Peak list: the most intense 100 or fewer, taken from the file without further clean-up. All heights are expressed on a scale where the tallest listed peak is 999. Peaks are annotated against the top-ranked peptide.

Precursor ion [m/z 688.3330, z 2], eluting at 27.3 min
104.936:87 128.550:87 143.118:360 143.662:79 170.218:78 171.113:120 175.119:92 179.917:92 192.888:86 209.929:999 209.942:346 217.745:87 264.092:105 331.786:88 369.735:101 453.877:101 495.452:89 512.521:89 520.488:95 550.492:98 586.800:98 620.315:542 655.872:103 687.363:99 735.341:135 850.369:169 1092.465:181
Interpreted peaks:
175.119,y1 +R
620.315,y5
735.341,y6 +D
850.369,y7 +D
1092.465,y9 +NQ
171.113,b2 +AV
143.118,a2
Hits: {"AVINQDDPYGQR": "99%"}
Mods: none; Calculated monoisotopic mass: 1374.6528 Da; Mass error: -1.0 ppm; Share of listed intensity explained: 35%; Bonds covered: 6 of 11; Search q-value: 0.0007; Source protein: UDP-N-acetylmuramoyl-L-alanyl-D-glutamate--2,6-diaminopimelate ligase (murE, Q55469); Species: Synechocystis sp.

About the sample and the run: Biological source: Synechocystis sp. PCC 6803 substr. GT-I. Recorded for this sample: strain: PCC 6803 substrain GT-I; material: cells; medium: BG-11; setting: turbidostat photobioreactor, artificial day-night light regime, 7% CO2. Enzyme: trypsin. Tandem mass spectra were obtained on Q Exactive HF by means of HCD fragmentation.